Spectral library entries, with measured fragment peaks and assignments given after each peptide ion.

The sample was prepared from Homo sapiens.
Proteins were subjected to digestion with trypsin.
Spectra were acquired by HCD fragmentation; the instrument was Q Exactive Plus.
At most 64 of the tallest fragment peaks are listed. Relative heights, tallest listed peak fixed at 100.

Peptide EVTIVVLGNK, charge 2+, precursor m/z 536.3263
101.071 = 5
102.055 = 11 <a1>
110.072 = 6
120.081 = 7
129.102 = 38 <y1-H2O>
130.087 = 9 <y1-NH3>
138.091 = 4
143.118 = 5
147.113 = 16 <y1>
156.102 = 5
169.134 = 6
171.149 = 4 <int. VV-CO>
173.093 = 4
173.129 = 26
175.119 = 9
183.113 = 35
185.165 = 9 <int. IV-CO>
187.144 = 39 <int. TI-CO>
197.129 = 5 <int. TI-H2O>
199.144 = 10 <int. VV>
201.088 = 4
201.123 = 100 <a2>
211.105 = 12 <b2-H2O>
213.087 = 5
213.160 = 12 <int. IV>
215.139 = 19 <int. TI>
226.119 = 10
228.146 = 4
229.118 = 20 <b2>
244.130 = 7 <y2-NH3>
261.156 = 14 <y2>
283.140 = 8
285.156 = 4 <int. LGN>
286.138 = 4
294.145 = 13
296.197 = 4 <int. VTI-H2O>
301.151 = 6 <y3-NH3>
312.155 = 29 <b3-H2O>
312.228 = 7 <int. IVV>
314.207 = 17 <int. VTI>
316.114 = 6
318.177 = 43 <y3>
330.166 = 9 <b3>
379.234 = 17
397.245 = 12
407.229 = 12
413.279 = 9 <int. VTIV>
414.234 = 5 <y4-NH3>
425.239 = 17 <b4-H2O>
431.262 = 52 <y4>
444.272 = 6
472.268 = 10
524.310 = 6 <b5-H2O>
530.330 = 49 <y5>
618.322 = 17
629.398 = 75 <y6>
645.314 = 4
684.345 = 5
741.366 = 13
742.482 = 16 <y7>
746.415 = 9
826.459 = 4
843.531 = 30 <y8>
861.440 = 8
How sure: 99%